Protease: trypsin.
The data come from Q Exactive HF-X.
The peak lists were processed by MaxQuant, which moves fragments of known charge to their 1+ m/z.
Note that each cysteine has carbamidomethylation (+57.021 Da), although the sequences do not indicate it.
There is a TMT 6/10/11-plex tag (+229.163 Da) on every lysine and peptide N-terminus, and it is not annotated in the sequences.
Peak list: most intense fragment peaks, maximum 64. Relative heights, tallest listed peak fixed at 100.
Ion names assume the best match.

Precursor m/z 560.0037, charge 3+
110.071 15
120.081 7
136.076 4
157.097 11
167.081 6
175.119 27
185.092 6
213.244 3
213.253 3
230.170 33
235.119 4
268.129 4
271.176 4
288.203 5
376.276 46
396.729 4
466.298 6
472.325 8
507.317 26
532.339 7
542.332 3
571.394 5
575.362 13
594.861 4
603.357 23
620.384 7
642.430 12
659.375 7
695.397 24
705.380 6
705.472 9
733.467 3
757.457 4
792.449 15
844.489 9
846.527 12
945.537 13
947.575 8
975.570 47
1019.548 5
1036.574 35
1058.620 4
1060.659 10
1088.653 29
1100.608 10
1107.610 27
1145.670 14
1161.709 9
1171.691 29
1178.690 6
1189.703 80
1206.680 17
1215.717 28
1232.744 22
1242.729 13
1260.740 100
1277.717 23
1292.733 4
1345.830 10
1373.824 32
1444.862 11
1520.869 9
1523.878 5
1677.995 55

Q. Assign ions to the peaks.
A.
- 175.119: y1 +R
- 288.203: y2 +L
- 472.325: y4 +AL
- 571.394: y5 +V
- 642.430: y6 +A
- 757.457: y7 +D
- 844.489: y8 +S
- 945.537: y9 +T
- 1058.620: y10 +L
- 1292.733: y12 +PH
- 620.384: b3 +RPH
- 733.467: b4 +L
- 1036.574: b7 +TSD
- 1107.610: b8 +A
- 1206.680: b9 +V
- 1277.717: b10 +A
- 271.176: y2-17
- 466.298: b2-17
- 603.357: b3-17
- 1019.548: b7-17
- 705.472: a4
- 1178.690: a9
- 1677.995: precursor
- 110.071: immonium H
- 230.170: tag ion

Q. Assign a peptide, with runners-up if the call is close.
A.
#1 RPHLTSDAVALLR: 99%

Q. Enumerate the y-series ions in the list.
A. y1, y2, y4, y5, y6, y7, y8, y9, y10 and y12.

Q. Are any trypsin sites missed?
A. The peptide contains none.